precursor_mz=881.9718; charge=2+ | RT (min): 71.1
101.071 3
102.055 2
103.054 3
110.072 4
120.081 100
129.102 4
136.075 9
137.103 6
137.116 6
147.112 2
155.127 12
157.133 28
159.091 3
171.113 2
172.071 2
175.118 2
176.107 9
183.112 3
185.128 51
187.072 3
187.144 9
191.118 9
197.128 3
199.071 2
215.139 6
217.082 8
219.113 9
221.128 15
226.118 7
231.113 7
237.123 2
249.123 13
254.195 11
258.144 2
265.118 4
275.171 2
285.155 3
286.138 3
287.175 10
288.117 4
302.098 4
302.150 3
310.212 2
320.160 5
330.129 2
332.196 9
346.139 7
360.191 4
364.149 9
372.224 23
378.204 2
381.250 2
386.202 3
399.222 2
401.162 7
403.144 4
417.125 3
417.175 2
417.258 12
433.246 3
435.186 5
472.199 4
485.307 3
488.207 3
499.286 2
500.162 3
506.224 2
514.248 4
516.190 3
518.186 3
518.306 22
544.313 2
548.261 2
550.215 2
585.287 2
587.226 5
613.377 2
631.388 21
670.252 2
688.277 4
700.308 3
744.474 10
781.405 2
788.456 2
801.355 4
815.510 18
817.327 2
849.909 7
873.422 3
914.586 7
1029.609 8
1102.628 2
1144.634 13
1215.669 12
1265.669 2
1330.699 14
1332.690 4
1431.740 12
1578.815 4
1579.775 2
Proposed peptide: IAFTDADDVAILTYVK[Label:13C(6)15N(2)]
How sure: 0.99
Mods: a heavy SILAC label on K16
Bond coverage: 14 of 15
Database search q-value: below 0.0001
Observed mass: 1761.929 Da
Order not fixed by the main ion series: I1-A2
Peaks accounted for: 120.081 (imm. F) | 136.075 (imm. Y) | 137.116 (y1-H2O) | 155.127 (y1) | 157.133 (a2) | 171.113 (internal-VA) | 185.128 (b2) | 187.072 (internal-DA) | 187.144 (internal-LT-CO) | 191.118 (internal-AF-CO) | 197.128 (internal-LT-H2O) | 199.071 (internal-TD-H2O) | 215.139 (internal-LT) | 217.082 (internal-TD) | 219.113 (internal-AF) | 221.128 (internal-FT-CO) | 231.113 (internal-FT-H2O) | 237.123 (internal-TY-CO) | 249.123 (internal-FT) | 254.195 (y2) | 265.118 (internal-TY) | 286.138 (internal-DVA) | 288.117 (internal-TDA) | 302.098 (internal-DAD) | 302.150 (internal-AFT-H2O) | 320.160 (internal-AFT) | 330.129 (internal-DDV) | 332.196 (b3) | 346.139 (internal-FTD-H2O) | 360.191 (internal-LTY-H2O) | 364.149 (internal-FTD) | 378.204 (internal-LTY) | 399.222 (internal-DVAI) | 403.144 (internal-TDAD) | 417.125 (internal-DADD) | 417.258 (y3) | 433.246 (b4) | 435.186 (internal-AFTD) | 518.306 (y4) | 613.377 (y5-H2O) | 631.388 (y5) | 744.474 (y6) | 815.510 (y7) | 914.586 (y8) | 1029.609 (y9) | 1144.634 (y10) | 1215.669 (y11) | 1330.699 (y12) | 1431.740 (y13) | 1578.815 (y14)

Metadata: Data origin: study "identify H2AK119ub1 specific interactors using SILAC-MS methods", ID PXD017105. Sample organism: Homo sapiens. SILAC-labelled 293T nuclear extract; pull-down with biotinylated H2A or H2AK119ub1 mononucleosomes on streptavidin beads; light and heavy eluates combined, in-gel digested; nano-LC-MS/MS on Easy nLC 1000 with Q Exactive. Recorded for this sample: strain: HEK293T; material: nuclear extract pull-down; extract: mononucleosome pull-down, in-gel digest; bait: H2AK119ub1 mononucleosome and unmodified H2A mononucleosome mixed. Cleaved with trypsin. Fragmentation by HCD; spectra measured on Q Exactive.